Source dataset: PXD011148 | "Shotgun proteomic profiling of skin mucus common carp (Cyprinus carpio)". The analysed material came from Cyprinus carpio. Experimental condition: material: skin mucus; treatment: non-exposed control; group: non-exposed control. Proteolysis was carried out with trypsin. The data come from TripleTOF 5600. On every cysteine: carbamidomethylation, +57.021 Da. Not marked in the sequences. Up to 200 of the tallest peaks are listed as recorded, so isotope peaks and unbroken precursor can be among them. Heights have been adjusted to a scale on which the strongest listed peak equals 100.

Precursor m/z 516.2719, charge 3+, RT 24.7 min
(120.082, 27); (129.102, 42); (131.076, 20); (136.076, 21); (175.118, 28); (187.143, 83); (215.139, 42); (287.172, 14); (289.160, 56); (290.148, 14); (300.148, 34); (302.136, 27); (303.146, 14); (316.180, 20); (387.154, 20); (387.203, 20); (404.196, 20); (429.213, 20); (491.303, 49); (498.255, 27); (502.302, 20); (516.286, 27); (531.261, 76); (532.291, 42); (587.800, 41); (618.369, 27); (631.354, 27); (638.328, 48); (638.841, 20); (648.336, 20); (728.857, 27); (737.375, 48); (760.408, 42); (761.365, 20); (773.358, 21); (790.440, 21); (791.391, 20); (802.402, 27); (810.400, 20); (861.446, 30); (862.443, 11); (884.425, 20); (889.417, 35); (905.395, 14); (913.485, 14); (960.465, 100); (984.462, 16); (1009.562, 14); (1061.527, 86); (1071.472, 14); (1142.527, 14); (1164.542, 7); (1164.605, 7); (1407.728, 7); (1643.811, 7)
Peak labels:
  175.118 y_1
  289.160 y_2
  302.136 int(TAE)
  316.180 y_5(2+)
  404.196 y_3
  531.261 y_9(2+)
  532.291 y_4
  587.800 y_10(2+)
  631.354 y_5
  638.328 y_11(2+)
  760.408 y_6
  960.465 y_8
  1061.527 y_9
Putative IDs: {"GTITITAEEVKDNR": 0.99}
Calculated mass: 1545.7999 Da
Neutral mass: 1545.794 Da